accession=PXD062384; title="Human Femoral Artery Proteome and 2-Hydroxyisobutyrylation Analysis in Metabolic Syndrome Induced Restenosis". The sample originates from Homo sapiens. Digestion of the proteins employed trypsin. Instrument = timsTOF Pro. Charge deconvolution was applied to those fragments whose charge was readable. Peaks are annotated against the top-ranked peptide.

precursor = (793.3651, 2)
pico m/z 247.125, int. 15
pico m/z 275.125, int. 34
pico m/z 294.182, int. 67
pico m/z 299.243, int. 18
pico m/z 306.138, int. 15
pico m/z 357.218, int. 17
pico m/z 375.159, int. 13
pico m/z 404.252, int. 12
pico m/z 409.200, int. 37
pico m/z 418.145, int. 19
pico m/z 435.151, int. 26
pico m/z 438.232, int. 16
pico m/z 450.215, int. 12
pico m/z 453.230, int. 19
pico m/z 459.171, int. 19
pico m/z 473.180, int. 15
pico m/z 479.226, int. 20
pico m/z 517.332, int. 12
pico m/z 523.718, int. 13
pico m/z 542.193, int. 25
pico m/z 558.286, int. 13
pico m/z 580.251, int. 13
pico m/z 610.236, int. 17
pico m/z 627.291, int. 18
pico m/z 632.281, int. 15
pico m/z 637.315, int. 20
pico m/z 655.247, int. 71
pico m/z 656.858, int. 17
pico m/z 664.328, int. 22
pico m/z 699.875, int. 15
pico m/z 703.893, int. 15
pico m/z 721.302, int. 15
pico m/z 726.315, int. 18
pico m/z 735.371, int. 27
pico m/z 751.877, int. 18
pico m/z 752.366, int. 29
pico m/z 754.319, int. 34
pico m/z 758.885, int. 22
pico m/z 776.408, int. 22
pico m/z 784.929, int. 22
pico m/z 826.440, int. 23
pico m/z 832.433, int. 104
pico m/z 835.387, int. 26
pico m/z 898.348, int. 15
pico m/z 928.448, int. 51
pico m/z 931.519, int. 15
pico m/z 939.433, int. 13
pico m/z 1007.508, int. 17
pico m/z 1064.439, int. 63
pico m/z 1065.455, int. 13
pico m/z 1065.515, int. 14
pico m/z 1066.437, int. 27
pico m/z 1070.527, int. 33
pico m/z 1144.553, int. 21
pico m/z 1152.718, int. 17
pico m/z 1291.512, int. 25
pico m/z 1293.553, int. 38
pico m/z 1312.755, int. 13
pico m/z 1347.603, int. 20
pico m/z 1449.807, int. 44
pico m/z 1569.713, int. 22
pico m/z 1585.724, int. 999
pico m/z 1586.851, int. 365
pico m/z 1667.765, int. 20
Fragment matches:
| m/z | ion |
|---|---|
| 294.182 | y(2) +FK |
| 637.315 | y(5) +DLD |
| 632.281 | b(5) |
| 1064.439 | b(9) |
| 835.387 | y(7)-H2O |
| 523.718 | b(9)-H2O^2+ |
| 580.251 | b(10)-H2O^2+ |
| 1585.724 | prec |
Rank 1: RNEMTTTDDLDFK
Confidence in the match: 0.90
Theoretical neutral mass: 1584.7090 Da | Error: +4.2 ppm | Backbone bonds with an ion: 4 of 12 | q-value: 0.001 | From protein: Inactive carboxypeptidase-like protein X2 (CPXM2, Q8N436) | Residues: 305-317 | Neutral mass: 1584.716 Da | Stretches of unproven order: R1-T5, T6-D8, L10-D11, F12-K13